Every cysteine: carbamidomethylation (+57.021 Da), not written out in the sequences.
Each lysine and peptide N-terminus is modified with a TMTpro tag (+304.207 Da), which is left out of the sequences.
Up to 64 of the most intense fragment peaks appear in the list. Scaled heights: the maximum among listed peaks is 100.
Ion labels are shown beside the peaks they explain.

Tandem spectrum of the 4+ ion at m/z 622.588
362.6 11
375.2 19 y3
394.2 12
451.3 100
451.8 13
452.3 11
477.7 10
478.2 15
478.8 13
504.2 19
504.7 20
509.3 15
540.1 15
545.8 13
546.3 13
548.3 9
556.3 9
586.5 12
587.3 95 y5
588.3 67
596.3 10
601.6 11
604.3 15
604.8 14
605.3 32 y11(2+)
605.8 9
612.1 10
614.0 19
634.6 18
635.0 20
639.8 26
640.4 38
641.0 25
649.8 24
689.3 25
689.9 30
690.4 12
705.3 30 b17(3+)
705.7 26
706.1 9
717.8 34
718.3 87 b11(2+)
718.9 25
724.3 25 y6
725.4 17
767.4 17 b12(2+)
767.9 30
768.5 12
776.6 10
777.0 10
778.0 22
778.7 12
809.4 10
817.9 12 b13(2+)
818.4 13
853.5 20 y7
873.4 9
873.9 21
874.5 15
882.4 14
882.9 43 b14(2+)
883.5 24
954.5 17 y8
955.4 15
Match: RGFNIDSLAVGVTEHPDISR
P(correct): 99%
Molecular formula: C102[13C]7H176N30[15N]2O34
Calculated monoisotopic mass: 2486.3202 Da
Matched intensity: 28%
Bonds covered: 7 of 19
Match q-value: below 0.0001
Measured neutral mass: 2486.323 Da

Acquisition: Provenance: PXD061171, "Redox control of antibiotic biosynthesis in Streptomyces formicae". Organism: Streptomyces formicae. Recorded for this sample: material: whole-cell biomass; medium: SFM agar; time: 5 days growth. Protein digestion was performed with trypsin. Spectra were recorded on Orbitrap Eclipse using CID fragmentation. Fragment tolerance: 0.5 m/z.